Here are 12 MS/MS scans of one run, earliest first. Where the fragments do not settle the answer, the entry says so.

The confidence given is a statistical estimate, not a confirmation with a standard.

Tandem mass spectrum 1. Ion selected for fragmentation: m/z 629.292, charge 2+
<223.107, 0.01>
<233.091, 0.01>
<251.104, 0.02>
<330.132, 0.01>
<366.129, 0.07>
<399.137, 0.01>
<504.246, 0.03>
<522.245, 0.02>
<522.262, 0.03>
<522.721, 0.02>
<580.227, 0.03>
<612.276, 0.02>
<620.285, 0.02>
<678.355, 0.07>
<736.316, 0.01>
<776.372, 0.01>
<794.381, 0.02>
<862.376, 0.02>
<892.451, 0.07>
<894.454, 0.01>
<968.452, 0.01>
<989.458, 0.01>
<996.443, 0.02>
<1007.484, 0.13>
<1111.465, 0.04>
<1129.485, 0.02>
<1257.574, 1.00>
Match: SYDVDRPYDK
Match probability: 0.99
Alternatives: nothing close
Assigned peaks: a2 = 223.107, b2-H2O = 233.091, b2 = 251.104, internal DVD = 330.132, b3 = 366.129, y8(2+) = 504.246, y4 = 522.262, b5 = 580.227, prec-H2O(2+) = 620.285, y5 = 678.355, b6 = 736.316, y6-NH3 = 776.372, y7 = 892.451, a8 = 968.452, y8-H2O = 989.458, b8 = 996.443, y8 = 1007.484, b9 = 1111.465, prec = 1257.574

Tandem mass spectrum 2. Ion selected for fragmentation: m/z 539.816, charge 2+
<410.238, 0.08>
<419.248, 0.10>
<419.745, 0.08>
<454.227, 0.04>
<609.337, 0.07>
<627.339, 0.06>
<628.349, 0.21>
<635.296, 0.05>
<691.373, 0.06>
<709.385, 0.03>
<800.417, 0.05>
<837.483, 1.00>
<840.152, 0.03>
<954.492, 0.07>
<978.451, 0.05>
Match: LQPITEHLK
Match probability: 0.90
Alternatives: nothing close
Assigned peaks: y7-H2O(2+) = 410.238, y7(2+) = 419.248, y5-H2O = 609.337, y5 = 627.339, internal PITEHL = 691.373, y7 = 837.483

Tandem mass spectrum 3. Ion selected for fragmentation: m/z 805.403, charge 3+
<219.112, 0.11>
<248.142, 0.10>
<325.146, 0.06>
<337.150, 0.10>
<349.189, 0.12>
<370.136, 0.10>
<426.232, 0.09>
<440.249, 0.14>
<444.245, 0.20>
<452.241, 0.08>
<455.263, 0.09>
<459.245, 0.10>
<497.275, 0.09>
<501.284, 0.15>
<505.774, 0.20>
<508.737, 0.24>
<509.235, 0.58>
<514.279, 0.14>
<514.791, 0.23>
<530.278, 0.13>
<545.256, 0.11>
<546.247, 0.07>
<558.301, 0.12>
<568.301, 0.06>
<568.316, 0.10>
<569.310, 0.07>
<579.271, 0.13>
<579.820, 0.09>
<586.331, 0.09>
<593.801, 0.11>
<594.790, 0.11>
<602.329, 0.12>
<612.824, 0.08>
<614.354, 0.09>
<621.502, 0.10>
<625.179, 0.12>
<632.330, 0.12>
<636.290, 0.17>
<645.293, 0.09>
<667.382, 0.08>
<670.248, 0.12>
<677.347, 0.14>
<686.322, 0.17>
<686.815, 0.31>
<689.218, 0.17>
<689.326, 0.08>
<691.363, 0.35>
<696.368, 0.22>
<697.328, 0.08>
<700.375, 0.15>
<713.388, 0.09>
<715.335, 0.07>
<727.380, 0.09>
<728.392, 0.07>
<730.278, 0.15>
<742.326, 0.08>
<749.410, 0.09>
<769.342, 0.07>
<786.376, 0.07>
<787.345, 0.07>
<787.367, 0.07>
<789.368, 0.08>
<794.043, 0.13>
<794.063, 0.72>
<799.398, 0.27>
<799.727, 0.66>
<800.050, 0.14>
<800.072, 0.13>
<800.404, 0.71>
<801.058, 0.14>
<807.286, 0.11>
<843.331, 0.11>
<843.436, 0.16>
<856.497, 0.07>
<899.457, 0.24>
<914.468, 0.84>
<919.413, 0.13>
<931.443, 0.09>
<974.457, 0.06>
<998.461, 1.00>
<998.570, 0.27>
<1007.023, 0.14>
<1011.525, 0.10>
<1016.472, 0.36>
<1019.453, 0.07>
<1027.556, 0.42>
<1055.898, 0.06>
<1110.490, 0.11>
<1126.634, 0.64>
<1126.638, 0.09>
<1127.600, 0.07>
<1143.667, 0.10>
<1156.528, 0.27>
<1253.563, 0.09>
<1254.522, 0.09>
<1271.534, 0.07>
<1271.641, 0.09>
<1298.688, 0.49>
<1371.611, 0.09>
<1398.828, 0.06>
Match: KPEAAAQFALVNGTPGGTSSYGYK
Match probability: 0.90
Alternatives: nothing close
Assigned peaks: internal FA = 219.112, y3-H2O = 349.189, b4 = 426.232, b5 = 497.275, b10-NH3(2+) = 505.774, y10(2+) = 508.737, b10(2+) = 514.279, b6 = 568.316, y13-NH3(2+) = 636.290, y6-H2O = 686.322, b14-NH3(2+) = 691.363, b7 = 696.368, y16(2+) = 786.376, y7-H2O = 787.367, prec-H2O(3+) = 799.398, prec-NH3(3+) = 799.727, b8 = 843.436, b19(2+) = 899.457, b9 = 914.468, y9 = 919.413, y10-H2O = 998.461, y10 = 1016.472, b10 = 1027.556, b11 = 1126.634, y12-H2O = 1156.528, y13-NH3 = 1271.534

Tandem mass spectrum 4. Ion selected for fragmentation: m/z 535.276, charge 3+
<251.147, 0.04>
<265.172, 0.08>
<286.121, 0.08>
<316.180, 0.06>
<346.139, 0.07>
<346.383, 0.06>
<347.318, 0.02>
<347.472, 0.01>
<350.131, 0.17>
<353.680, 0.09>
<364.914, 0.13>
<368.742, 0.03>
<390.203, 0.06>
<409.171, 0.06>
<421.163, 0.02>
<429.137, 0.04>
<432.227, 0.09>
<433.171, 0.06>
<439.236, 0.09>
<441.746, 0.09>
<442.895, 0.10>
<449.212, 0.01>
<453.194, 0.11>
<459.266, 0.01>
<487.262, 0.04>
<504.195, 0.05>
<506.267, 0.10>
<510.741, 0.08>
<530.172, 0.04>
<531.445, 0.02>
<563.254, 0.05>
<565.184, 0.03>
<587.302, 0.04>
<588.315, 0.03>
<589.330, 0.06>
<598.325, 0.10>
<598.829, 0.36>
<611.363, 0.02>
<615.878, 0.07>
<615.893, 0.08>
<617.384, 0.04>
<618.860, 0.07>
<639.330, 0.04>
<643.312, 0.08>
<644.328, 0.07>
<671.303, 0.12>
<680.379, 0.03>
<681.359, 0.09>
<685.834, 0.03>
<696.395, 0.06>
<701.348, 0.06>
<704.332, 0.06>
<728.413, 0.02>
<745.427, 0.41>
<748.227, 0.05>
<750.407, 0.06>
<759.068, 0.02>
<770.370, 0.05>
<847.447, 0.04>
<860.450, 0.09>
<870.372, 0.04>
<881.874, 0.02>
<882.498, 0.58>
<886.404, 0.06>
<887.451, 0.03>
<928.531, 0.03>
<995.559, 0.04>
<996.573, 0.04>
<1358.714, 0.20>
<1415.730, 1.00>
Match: STGYEALHITVMGPK
Match probability: 0.99
Alternatives: nothing close
Assigned peaks: internal MGP = 286.121, internal GYE = 350.131, b4 = 409.171, y4 = 432.227, y8(2+) = 441.746, y14(3+) = 506.267, y11-H2O(2+) = 589.330, y11(2+) = 598.325, b12-H2O(2+) = 643.312, b7-H2O = 704.332, y7 = 745.427, y9 = 995.559, y12 = 1358.714, y13 = 1415.730

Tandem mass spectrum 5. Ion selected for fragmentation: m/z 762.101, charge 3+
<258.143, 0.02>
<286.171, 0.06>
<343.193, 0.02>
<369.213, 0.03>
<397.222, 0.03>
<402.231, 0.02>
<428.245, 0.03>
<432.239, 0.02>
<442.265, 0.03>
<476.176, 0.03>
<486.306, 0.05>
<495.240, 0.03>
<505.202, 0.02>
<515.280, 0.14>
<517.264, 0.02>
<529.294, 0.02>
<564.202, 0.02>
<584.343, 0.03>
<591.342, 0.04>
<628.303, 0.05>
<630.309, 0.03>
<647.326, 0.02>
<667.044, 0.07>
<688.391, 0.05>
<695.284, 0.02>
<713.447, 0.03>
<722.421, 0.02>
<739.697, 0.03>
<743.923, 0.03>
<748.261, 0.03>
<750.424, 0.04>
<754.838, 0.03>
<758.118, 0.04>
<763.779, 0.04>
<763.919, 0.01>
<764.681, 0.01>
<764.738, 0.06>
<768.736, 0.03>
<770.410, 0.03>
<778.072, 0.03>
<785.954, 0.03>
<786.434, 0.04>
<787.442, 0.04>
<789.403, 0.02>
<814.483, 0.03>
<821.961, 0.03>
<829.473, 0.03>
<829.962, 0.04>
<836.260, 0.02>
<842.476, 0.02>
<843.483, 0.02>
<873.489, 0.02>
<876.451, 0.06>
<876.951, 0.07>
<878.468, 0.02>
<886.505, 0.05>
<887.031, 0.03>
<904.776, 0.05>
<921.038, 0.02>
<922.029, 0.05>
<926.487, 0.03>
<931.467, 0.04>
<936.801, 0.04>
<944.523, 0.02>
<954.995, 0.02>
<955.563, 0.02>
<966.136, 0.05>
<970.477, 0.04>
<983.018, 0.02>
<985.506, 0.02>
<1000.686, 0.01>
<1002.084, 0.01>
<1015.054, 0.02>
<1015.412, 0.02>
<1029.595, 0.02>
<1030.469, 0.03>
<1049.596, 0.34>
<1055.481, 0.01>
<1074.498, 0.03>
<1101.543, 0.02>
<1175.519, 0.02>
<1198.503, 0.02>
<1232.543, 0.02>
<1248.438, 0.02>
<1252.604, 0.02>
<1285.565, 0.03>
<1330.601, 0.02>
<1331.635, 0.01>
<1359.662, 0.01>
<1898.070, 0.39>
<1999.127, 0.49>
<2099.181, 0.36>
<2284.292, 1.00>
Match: SVVTGAISSVKGKDLENLPITR
Match probability: 0.90
Alternatives: nothing close
Assigned peaks: internal VTG = 258.143, b3 = 286.171, b4-H2O = 369.213, y4 = 486.306, b6 = 515.280, y19(3+) = 667.044, b16(2+) = 786.434, y7 = 842.476, y17(2+) = 921.038, y8 = 955.563, b11 = 1029.595, y20(2+) = 1049.596, y18 = 1898.070, y19 = 1999.127, prec = 2284.292

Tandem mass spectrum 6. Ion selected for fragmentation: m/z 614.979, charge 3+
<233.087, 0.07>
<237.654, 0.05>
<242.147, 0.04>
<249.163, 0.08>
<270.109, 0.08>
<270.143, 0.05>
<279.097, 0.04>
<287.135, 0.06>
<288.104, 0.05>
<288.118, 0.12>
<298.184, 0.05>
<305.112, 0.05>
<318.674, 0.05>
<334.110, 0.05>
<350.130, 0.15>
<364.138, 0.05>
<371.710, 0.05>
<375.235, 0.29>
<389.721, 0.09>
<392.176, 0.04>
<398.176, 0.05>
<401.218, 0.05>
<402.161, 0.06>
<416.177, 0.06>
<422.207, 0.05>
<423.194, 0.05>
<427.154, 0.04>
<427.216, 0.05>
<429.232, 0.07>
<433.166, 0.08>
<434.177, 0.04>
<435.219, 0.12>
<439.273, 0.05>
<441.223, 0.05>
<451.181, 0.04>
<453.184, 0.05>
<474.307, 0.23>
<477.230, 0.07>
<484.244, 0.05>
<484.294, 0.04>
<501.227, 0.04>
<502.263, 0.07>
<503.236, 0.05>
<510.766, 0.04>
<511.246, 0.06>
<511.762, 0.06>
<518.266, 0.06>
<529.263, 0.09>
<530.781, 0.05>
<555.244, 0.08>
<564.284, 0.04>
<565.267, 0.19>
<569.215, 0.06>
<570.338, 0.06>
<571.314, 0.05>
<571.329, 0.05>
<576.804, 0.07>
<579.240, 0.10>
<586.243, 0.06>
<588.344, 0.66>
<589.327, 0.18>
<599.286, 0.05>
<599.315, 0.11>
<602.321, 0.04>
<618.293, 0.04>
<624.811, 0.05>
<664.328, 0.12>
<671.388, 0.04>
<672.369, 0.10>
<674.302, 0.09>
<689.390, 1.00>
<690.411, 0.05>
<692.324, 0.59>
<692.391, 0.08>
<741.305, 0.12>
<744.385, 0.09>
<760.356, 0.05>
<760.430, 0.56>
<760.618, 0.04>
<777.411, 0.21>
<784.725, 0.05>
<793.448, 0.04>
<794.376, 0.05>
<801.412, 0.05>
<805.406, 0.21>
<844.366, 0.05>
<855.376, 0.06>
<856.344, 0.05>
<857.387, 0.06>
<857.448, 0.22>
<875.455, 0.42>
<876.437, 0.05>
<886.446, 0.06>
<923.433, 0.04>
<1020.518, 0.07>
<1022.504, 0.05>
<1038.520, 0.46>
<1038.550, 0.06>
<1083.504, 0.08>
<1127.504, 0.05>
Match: AGITGEYIYDATNVSLR
Match probability: 0.99
Alternatives: nothing close
Assigned peaks: y4(2+) = 237.654, b3 = 242.147, internal TGE-H2O = 270.109, internal YD = 279.097, internal ATN = 287.135, internal TGE = 288.118, y7-H2O(2+) = 371.710, y3 = 375.235, internal DATN = 402.161, y8-H2O(2+) = 429.232, internal TGEY = 451.181, y4 = 474.307, y9-H2O(2+) = 510.766, b6-H2O = 511.246, b6 = 529.263, internal YIYD = 555.244, y5-H2O = 570.338, y5-NH3 = 571.314, y5 = 588.344, a7 = 664.328, y6-H2O = 671.388, y6-NH3 = 672.369, b7-H2O = 674.302, y6 = 689.390, b7 = 692.324, y7 = 760.430, a8 = 777.411, b8 = 805.406, y8-H2O = 857.448, y8 = 875.455, y16(2+) = 886.446, y9-H2O = 1020.518, y9 = 1038.520, b10 = 1083.504

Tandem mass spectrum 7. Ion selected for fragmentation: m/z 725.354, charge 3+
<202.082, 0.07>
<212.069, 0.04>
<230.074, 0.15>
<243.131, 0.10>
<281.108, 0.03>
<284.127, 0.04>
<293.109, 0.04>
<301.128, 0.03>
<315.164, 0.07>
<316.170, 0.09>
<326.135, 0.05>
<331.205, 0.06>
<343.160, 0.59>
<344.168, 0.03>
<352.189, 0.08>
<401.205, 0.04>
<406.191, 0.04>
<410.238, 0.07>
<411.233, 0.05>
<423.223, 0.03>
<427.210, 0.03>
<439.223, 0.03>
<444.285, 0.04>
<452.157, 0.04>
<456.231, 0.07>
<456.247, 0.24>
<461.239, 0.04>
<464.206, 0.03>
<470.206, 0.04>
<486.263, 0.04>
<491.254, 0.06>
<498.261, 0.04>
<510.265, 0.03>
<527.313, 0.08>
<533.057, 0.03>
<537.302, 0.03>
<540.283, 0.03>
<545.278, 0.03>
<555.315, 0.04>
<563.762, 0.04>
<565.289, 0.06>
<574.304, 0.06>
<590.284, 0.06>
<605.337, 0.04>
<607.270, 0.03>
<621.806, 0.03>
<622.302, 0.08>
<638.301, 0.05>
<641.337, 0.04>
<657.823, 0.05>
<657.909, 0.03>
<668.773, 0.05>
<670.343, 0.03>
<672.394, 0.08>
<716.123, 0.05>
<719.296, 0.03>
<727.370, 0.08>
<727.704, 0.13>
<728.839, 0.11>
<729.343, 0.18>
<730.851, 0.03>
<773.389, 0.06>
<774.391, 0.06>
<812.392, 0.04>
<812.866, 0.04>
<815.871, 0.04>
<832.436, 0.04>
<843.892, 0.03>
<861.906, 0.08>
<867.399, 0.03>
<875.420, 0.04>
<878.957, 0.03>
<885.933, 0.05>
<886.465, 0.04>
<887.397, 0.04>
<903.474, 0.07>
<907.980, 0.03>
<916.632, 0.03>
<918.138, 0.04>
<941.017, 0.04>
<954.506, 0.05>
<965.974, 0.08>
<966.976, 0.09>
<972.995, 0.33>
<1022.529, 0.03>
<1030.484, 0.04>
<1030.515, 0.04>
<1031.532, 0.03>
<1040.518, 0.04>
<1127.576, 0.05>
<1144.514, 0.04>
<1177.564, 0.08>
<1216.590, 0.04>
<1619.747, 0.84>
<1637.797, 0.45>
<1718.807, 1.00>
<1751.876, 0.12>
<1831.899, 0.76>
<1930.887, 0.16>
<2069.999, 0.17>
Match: NDIIVYDVDSHAC(+57.02)IIDGVR
Match probability: 0.99
Alternatives: nothing close
Assigned peaks: a2 = 202.082, b2-H2O = 212.069, b2 = 230.074, a3 = 315.164, b3-NH3 = 326.135, y3 = 331.205, b3 = 343.160, b4-NH3 = 439.223, b4 = 456.247, internal IVYD = 491.254, b5-H2O = 537.302, b5 = 555.315, y11(2+) = 621.806, y6 = 672.394, y13(2+) = 728.839, y13(2+)+i = 729.343, y7 = 832.436, y8 = 903.474, y17(2+) = 972.995, y9-H2O = 1022.529, b9-NH3 = 1030.484, y18(2+) = 1030.515, y9 = 1040.518, y10 = 1127.576, y14 = 1619.747, y15 = 1718.807, y16 = 1831.899

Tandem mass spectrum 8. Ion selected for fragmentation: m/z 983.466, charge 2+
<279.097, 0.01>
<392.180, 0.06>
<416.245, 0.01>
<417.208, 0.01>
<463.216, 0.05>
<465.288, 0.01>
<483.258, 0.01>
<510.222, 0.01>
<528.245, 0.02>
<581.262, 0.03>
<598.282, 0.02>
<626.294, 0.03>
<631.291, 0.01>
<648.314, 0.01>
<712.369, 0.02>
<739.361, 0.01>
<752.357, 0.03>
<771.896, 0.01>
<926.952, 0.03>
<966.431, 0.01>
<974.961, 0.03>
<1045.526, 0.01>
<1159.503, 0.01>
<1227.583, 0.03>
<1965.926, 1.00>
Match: DYLAYITGFDKSNMAEK
Match probability: 0.90
Alternatives: nothing close
Assigned peaks: b2 = 279.097, b3 = 392.180, b4 = 463.216, b6 = 739.361, y13(2+) = 752.357, prec = 1965.926

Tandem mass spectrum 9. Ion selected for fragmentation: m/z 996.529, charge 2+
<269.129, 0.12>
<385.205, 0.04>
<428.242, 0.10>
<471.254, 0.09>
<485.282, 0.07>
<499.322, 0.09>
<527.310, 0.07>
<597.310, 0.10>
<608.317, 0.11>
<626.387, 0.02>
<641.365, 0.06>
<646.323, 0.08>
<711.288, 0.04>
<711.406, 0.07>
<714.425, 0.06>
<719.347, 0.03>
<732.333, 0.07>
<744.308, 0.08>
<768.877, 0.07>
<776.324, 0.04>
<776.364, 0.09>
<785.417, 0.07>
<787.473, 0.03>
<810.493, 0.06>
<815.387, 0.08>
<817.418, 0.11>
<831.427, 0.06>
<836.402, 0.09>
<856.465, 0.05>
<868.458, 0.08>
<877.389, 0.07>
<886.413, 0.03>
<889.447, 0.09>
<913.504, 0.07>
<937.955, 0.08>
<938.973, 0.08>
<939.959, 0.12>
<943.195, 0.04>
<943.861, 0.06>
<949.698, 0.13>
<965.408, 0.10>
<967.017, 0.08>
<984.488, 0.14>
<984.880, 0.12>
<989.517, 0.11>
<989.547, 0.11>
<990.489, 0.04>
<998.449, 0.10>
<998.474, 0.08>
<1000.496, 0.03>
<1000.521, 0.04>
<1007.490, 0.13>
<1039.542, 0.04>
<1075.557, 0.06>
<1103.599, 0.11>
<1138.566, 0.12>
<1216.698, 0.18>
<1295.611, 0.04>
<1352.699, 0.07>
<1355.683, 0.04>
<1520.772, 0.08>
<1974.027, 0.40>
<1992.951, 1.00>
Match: AKEVVNTIFTIGTQEWR
Match probability: 0.90
Alternatives: nothing close
Assigned peaks: b4 = 428.242, a5 = 499.322, b5 = 527.310, b6 = 641.365, y5 = 719.347, y6 = 776.364, y7 = 889.447, y8 = 990.489, b10 = 1103.599, b11 = 1216.698

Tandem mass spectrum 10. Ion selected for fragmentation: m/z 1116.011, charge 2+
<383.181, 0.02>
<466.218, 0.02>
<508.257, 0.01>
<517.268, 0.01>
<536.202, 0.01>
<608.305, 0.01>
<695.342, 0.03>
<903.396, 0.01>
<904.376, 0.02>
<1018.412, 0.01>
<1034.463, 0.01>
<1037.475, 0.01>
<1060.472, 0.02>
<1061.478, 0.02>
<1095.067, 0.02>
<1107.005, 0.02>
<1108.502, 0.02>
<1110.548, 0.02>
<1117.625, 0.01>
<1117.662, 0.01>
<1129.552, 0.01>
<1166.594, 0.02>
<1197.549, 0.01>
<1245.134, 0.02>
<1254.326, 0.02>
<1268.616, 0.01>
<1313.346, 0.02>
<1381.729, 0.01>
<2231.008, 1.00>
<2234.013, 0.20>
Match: ASLNEQDYLHSFMSTMTQK
Match probability: 0.60
Alternatives: nothing close
Assigned peaks: y5 = 608.305, y6 = 695.342, b8-H2O = 903.396, b8-NH3 = 904.376, b9 = 1034.463, y9 = 1060.472, y9+i = 1061.478, prec-H2O(2+) = 1107.005, y10 = 1197.549, prec = 2231.008

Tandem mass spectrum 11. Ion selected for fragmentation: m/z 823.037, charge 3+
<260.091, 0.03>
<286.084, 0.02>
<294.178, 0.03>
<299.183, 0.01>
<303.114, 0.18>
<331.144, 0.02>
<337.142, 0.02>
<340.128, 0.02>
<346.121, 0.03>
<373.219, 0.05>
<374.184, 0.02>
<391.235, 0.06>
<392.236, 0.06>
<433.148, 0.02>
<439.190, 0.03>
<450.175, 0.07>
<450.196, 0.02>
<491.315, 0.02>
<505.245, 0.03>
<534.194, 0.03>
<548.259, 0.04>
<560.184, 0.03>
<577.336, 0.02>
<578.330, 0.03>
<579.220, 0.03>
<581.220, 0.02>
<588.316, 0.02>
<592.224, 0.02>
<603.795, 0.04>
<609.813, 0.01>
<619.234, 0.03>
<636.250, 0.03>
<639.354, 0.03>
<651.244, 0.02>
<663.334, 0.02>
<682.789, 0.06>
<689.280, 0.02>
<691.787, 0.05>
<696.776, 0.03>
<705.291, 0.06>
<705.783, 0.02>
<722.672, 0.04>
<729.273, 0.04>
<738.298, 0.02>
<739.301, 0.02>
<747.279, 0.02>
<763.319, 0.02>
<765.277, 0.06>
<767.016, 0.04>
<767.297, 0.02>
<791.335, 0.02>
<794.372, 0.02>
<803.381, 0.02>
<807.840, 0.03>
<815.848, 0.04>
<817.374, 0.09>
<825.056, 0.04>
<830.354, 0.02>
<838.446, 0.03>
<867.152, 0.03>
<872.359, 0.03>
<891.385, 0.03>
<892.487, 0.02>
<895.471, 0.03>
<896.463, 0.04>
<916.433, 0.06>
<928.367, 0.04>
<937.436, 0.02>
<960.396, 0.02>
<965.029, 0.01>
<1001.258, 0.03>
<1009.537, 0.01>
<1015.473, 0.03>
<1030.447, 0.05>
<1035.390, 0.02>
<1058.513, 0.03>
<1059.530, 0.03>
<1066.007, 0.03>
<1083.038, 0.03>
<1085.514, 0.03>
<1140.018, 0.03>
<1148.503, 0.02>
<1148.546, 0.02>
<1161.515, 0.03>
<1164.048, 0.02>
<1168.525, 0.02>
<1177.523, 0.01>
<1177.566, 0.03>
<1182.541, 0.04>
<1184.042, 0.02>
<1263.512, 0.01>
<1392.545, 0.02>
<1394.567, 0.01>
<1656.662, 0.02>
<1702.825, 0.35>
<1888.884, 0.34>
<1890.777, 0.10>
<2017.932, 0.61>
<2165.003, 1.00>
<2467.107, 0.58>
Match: NGMFEGEPERDFYGNFSVPFK
Match probability: 0.99
Alternatives: nothing close
Assigned peaks: b3-NH3 = 286.084, y2 = 294.178, b3 = 303.114, y3 = 391.235, b4-NH3 = 433.148, b4 = 450.175, y5 = 577.336, b5 = 579.220, b6 = 636.250, b12-NH3(2+) = 696.776, b12(2+) = 705.291, b7-H2O = 747.279, b7 = 765.277, y13-H2O(2+) = 794.372, y13(2+) = 803.381, prec-NH3(3+) = 817.374, y7 = 838.446, b15(2+) = 872.359, y8 = 895.471, y15(2+) = 916.433, b18-NH3(2+) = 1030.447, y9 = 1058.513, y19-NH3(2+) = 1140.018, y19(2+) = 1148.503, y20-NH3(2+) = 1168.525, b12-NH3 = 1392.545, y14 = 1702.825, y16 = 1888.884, b16 = 1890.777, y17 = 2017.932, y18 = 2165.003, prec = 2467.107

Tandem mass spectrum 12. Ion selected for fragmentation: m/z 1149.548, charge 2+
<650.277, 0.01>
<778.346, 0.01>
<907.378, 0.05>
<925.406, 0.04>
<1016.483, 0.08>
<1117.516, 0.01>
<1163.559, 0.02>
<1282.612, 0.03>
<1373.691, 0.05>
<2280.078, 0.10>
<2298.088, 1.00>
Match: QGFTSEQFPIFPGC(+57.02)ENLQAK
Match probability: 0.90
Alternatives: nothing close
Assigned peaks: b6 = 650.277, b8 = 925.406, y9 = 1016.483, y10 = 1163.559, b11 = 1282.612, y12 = 1373.691, prec = 2298.088

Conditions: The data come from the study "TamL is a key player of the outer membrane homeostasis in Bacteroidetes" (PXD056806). Sample species: Flavobacterium johnsoniae. Conditions of this sample: medium: CYE medium. Peptides were generated by digestion with trypsin. The data come from timsTOF Pro.